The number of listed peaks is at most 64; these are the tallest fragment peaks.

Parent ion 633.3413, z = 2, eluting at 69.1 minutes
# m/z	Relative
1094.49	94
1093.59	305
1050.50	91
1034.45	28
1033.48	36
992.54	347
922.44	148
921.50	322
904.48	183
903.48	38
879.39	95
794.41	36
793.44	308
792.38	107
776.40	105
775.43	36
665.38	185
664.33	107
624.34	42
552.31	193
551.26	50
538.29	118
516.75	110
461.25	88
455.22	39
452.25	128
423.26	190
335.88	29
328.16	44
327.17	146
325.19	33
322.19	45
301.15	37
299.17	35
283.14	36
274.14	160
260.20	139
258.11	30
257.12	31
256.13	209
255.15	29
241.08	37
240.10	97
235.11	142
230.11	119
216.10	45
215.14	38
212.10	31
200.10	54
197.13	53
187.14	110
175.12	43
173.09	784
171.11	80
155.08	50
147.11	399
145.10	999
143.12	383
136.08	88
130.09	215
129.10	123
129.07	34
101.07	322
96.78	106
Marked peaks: 101.07 = imm Q; 129.10 = y1-18; 130.09 = y1-17; 136.08 = imm Y; 145.10 = a2; 147.11 = y1; 155.08 = b2-18; 173.09 = b2; 200.10 = internal-AQ; 256.13 = b3-18; 257.12 = internal-QQ; 260.20 = y2; 274.14 = b3; 283.14 = internal-TAQ-18; 301.15 = internal-TAQ; 327.17 = b4-18; 328.16 = internal-AQQ; 423.26 = y3; 452.25 = y7-18^2; 455.22 = b5-18; 461.25 = y7^2; 538.29 = y9-18^2; 624.34 = precursor-18^2; 775.43 = y6-18; 793.44 = y6; 904.48 = y7-17; 921.50 = y7; 992.54 = y8; 1093.59 = y9
Potential peptides:
1. TATAQQLEYLK - 99%
Mods: none
Monoisotopic mass: 1264.6663 Da
Mass error: +1.4 ppm
Bonds covered: 7 of 10
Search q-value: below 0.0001
From protein: Adenine phosphoribosyltransferase (apt, Q8XD48)
Protein's organism: Escherichia coli
Precursor neutral mass: 1264.668 Da
Order not fixed by the main ion series: T1-A2, Q6-E8

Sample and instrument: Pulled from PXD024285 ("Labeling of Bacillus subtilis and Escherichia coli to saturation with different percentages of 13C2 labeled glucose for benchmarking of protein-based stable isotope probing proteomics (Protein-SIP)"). The study covers Escherichia coli and Bacillus subtilis subsp. subtilis 6051-HGW. Sample conditions: strain: K12; material: cells; medium: M9 minimal medium with glucose; treatment: glucose-2-13C labeling; dose: 0% 13C2 glucose (natural abundance). Protein digestion was performed with trypsin. Instrument used: Q Exactive Plus. Fragmentation used: HCD.